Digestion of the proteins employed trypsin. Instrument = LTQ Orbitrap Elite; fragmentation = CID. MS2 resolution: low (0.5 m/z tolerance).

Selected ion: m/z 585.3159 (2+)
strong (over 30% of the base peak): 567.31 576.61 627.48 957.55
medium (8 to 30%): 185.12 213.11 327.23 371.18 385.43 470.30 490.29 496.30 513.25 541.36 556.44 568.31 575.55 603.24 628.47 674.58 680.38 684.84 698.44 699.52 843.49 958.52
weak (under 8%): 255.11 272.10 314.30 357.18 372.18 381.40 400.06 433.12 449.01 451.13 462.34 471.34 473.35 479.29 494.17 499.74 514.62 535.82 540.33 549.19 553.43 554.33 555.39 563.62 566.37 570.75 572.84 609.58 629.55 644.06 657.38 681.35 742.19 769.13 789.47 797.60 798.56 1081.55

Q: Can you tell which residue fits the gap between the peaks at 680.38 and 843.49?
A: Observed difference: 163.11. Matching residue: tyrosine (Y). Residue mass: 163.06.

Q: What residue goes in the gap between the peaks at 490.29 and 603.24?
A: A gap of 112.95 fits leucine or isoleucine (L/I), residue mass 113.08.

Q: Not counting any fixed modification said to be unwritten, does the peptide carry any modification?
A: No, nothing to report.

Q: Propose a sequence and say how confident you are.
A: VINYLADSFK
Assignment confidence: 99%

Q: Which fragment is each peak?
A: [(185.12, "a2"), (213.11, "b2"), (327.23, "b3"), (462.34, "a4"), (470.30, "y8-H2O^2+"), (473.35, "b4-NH3"), (490.29, "b4"), (496.30, "y4"), (535.82, "y9^2+"), (567.31, "y5"), (568.31, "y5 isotope"), (576.61, "prec-H2O^2+"), (603.24, "b5"), (657.38, "b6-NH3"), (680.38, "y6"), (681.35, "y6 isotope"), (789.47, "b7"), (843.49, "y7"), (957.55, "y8"), (958.52, "y8 isotope")]

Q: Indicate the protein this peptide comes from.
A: Chaperone protein DnaK (dnaK, A0A1E7YMD0), residues 236 to 245.